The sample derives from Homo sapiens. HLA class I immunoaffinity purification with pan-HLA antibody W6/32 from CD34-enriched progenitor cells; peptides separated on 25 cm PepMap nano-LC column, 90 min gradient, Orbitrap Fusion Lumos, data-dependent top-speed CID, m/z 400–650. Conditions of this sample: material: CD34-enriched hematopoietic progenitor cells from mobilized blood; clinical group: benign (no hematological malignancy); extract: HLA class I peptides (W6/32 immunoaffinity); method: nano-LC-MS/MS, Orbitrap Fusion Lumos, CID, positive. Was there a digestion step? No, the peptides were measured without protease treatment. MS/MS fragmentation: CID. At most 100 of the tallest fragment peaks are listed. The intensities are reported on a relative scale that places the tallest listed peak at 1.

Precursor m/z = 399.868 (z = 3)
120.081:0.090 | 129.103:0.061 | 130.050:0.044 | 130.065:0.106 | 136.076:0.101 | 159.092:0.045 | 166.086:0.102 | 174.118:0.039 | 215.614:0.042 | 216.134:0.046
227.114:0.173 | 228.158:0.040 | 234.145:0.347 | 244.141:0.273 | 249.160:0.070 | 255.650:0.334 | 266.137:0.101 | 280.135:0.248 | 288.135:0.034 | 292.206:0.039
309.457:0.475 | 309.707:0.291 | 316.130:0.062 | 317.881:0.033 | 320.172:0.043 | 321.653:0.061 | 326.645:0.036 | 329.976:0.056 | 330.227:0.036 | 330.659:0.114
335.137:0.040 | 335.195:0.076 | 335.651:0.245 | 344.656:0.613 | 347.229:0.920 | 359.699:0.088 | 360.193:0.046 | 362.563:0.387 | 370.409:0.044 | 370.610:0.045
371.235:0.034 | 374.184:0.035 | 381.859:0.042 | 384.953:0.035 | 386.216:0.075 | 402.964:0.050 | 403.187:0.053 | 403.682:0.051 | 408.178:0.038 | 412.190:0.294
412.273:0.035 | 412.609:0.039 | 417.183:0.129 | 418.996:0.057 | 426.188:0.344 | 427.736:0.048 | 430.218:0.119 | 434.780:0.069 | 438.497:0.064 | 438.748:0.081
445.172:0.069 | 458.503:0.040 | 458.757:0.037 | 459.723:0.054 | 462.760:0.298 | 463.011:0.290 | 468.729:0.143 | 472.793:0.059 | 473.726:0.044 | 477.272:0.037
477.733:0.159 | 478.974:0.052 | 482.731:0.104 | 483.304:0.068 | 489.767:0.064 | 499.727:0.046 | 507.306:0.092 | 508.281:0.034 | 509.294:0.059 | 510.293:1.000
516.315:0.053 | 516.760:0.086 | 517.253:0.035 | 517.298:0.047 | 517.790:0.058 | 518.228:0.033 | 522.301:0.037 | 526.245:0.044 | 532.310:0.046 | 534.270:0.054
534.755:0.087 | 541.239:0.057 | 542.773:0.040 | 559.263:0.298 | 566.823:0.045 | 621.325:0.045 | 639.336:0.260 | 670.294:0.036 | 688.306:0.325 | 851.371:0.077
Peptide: SRWEEYISK
Est. probability: 99%
Formula: C54H80N14O17
Calculated monoisotopic mass: 1196.5826 Da
Cleavages seen: 7 of 8
From protein: RNA helicase aquarius (AQR, O60306)
Protein's organism: Homo sapiens
Neutral mass: 1196.582 Da
Residues whose order the peaks leave open: S1-R2
Fragment assignments: 129.103 (y1-H2O), 136.076 (immonium Y), 159.092 (immonium W), 174.118 (y3++), 215.614 (b3++), 216.134 (y2-H2O), 227.114 (b2-NH3), 234.145 (y2), 244.141 (b2), 255.650 (y4++), 280.135 (b4++), 288.135 (int WE-CO), 316.130 (int WE), 320.172 (y5++), 335.651 (b5-H2O++), 344.656 (b5++), 347.229 (y3), 417.183 (b6-H2O++), 426.188 (b6++), 430.218 (b3), 445.172 (int WEE), 468.729 (y7-H2O++), 473.726 (b7-H2O++), 477.733 (y7++), 482.731 (b7++), 510.293 (y4), 526.245 (b8++), 559.263 (b4), 621.325 (y5-H2O), 639.336 (y5), 670.294 (b5-H2O), 688.306 (b5), 851.371 (b6)